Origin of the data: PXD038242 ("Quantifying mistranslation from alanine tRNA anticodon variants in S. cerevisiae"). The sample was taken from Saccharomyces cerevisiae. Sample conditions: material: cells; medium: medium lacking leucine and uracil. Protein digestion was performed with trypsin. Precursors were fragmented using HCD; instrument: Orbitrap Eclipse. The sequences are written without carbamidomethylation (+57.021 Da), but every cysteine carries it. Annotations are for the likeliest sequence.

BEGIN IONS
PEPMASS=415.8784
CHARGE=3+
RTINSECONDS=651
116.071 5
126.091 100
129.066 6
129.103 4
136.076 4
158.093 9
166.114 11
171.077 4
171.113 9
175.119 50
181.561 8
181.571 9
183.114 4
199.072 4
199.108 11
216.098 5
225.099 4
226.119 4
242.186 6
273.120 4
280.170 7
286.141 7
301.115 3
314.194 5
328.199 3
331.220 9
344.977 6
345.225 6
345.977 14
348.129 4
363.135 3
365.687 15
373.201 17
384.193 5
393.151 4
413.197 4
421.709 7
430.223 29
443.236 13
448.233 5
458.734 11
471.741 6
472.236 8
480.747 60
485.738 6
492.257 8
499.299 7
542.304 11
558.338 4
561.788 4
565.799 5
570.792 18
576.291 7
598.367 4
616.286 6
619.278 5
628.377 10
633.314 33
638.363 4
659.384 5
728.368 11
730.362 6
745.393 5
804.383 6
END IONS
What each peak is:
y(1)+ +R: 175.119
y(2)+ +R: 331.220
y(2)++: 166.114
y(4)++ +VE: 280.170
y(6)+ +GE: 745.393
y(6)++: 373.201
y(7)++ +N: 430.223
y(8)++ +T: 480.747
y(9)++ +K[+42.0106]: 565.799
b(2)+ +DK[+42.0106]: 286.141
y(1)-NH3+: 158.093
y(2)-NH3+: 314.194
y(3)-NH3+: 443.236
y(4)-NH3+: 542.304
y(6)-NH3+: 728.368
y(7)-NH3++: 421.709
y(8)-H2O++: 471.741
y(8)-NH3++: 472.236
int. TNG: 273.120
int. NGE: 301.115
immonium K(ac)-NH3: 126.091
Best hit: DK[+42.0106]TNGEVERR
Estimated confidence: secure
Chemical formula: C49H84N18O20
Precursor mass error: +2.0 ppm
Bonds covered: 7 of 9
Source protein: Cell division control protein 48 (CDC48, P25694)
Residues: 324-333
Species: Saccharomyces cerevisiae
Order not fixed by the main ion series: G5-E6, V7-E8